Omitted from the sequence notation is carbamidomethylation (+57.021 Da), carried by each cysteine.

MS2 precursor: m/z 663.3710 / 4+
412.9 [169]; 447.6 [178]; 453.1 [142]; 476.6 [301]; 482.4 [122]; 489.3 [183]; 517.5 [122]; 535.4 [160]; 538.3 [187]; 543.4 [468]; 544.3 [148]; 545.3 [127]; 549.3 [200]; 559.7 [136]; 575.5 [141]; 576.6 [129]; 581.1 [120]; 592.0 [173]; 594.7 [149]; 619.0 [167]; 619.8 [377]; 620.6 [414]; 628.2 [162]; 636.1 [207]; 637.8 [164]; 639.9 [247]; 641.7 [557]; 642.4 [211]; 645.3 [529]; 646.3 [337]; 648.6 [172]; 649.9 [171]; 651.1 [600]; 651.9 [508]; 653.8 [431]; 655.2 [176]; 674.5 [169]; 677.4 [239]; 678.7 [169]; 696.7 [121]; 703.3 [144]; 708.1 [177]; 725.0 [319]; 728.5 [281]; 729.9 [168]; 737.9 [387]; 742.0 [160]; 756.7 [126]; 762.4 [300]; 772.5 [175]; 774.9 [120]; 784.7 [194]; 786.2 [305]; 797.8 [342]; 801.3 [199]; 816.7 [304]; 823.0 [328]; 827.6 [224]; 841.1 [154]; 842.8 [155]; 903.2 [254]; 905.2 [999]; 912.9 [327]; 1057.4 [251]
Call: EVIVSAGSVQSPGILELSGVGQPSVLK 0.60
Matched peaks:
m/z 543.4: y5
m/z 728.5: y7
m/z 827.6: y8
m/z 797.8: y16(2+)
m/z 905.2: y18(2+)
m/z 912.9: b19(2+)
m/z 544.3: y5 13C

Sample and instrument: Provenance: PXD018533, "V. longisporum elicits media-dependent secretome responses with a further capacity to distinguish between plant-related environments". Sample species: Verticillium longisporum. The sample: strain: Vl43; material: culture supernatant (exoproteome); medium: simulated xylem medium; time: 4 days in test medium after 4 days pre-culture. Peptides were produced with trypsin as the protease. Fragmentation: CID; instrument: LTQ Orbitrap Velos. The fragment scans are low resolution (about ±0.5 m/z).